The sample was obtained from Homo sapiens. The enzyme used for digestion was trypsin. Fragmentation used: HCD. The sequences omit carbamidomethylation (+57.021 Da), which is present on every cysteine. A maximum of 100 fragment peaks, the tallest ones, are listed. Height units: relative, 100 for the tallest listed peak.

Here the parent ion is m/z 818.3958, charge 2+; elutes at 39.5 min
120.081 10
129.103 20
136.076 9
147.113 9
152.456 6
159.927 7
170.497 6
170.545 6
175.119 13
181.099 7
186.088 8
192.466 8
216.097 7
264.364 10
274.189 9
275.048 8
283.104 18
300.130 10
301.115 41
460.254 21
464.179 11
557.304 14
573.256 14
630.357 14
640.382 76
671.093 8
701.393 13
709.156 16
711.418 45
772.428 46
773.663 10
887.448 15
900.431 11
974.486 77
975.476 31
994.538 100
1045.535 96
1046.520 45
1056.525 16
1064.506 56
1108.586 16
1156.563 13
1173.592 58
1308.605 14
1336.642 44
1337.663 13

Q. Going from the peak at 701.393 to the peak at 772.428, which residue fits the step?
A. A residue mass of 71.037, that of alanine (A), matches the observed gap of 71.035.

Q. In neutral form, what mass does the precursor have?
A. It is 1634.777 Da, since (m/z − 1.00728) × 2 gives that value.

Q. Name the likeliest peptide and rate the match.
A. NGQYQASDAAGLGLDR
Estimated probability: 99%
Other possibilities: none in contention

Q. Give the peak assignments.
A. 175.12 -> y1, 460.25 -> y4, 630.36 -> y6, 701.39 -> y7, 772.43 -> y8, 887.45 -> y9, 974.49 -> y10, 1045.54 -> y11, 1173.59 -> y12, 1336.64 -> y13, 300.13 -> b3, 1156.56 -> y12-NH3, 283.10 -> b3-NH3, 186.09 -> internal-GQ, 136.08 -> imm Y

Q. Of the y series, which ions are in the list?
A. y1, y4, y6, y7, y8, y9, y10, y11, y12 and y13.

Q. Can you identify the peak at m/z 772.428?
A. The peak at m/z 772.428 is y8: the last 8 residues (AAGLGLDR), charge 1+.

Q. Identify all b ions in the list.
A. b3.

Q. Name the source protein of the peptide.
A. Chondroitin sulfate N-acetylgalactosaminyltransferase 1 (CSGALNACT1, Q8TDX6), residues 95 to 110.